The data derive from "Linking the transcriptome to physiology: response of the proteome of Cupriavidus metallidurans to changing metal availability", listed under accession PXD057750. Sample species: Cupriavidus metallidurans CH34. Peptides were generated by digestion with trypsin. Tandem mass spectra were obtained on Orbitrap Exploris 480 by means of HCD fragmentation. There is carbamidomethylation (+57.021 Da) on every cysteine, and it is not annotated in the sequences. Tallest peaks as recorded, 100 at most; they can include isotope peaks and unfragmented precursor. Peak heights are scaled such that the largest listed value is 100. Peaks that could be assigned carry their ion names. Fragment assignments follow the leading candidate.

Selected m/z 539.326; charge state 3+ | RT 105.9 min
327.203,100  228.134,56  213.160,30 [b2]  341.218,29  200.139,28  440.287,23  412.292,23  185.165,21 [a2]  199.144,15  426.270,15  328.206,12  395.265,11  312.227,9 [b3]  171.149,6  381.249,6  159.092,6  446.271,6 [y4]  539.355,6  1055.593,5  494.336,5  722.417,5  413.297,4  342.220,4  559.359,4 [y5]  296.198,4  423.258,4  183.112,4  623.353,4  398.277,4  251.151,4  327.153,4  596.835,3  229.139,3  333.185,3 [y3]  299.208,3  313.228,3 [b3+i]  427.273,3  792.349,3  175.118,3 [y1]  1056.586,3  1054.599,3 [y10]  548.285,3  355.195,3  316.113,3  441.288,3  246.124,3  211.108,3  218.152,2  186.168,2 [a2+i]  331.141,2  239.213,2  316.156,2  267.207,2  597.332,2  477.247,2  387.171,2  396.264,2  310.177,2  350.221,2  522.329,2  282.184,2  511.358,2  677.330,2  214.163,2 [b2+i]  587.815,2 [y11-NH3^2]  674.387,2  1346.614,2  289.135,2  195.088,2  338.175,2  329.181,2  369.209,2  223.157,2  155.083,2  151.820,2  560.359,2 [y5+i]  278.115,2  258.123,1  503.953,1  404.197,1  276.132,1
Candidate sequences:
  VLVLHGPNLNLLGTR (very strong)
Mods: none
Chemical formula: C73H126N22O19
Matched intensity: 16%
From protein: 3-dehydroquinate dehydratase (aroQ, Q1LIU1)
Measured neutral mass: 1614.956 Da
Stretches of unproven order: V1-L2, L4-H5, G6-N10, G13-T14